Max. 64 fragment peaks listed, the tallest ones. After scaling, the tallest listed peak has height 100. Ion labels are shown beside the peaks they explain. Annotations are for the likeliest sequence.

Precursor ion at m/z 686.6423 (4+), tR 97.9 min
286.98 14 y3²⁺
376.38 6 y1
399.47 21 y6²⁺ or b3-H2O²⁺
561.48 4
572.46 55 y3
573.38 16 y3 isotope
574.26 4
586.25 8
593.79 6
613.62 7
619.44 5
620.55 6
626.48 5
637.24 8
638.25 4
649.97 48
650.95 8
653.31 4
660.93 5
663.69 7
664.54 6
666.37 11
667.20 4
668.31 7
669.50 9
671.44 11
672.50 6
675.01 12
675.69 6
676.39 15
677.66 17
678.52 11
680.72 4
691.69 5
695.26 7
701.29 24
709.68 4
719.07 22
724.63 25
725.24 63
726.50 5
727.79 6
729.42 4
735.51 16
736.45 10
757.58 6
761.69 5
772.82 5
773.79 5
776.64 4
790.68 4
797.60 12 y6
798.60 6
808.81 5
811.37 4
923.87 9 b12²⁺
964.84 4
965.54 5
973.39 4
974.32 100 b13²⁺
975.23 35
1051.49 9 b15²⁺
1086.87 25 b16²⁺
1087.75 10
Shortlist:
#1 [+229.1629]-DLK[+229.1629]PENILYADDTPGAPVK[+229.1629] (very high)
Monoisotopic mass: 2742.5412 Da
Mass error: -0.4 ppm
Share of listed intensity explained: 33%
Measured neutral mass: 2742.540 Da

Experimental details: This sample is of Homo sapiens origin. GFP-trap pulldowns from stably transduced cells; on-bead reduction, alkylation, trypsin digestion; TMT 10plex/TMTpro16 labelling, pooling, high-pH RP fractionation; nano-LC Orbitrap Fusion SPS-MS3 data-dependent acquisition; Proteome Discoverer quantification. The sample: material: GFP-trap pulldown from cultured cells; treatment: GFP-trap pull-down; method: TMT 10plex, high-pH fractionated, SPS-MS3, Proteome Discoverer result file. Proteins were digested with trypsin. Precursor fragmentation: CID. Low-resolution MS/MS; allow 0.5 m/z on fragment masses.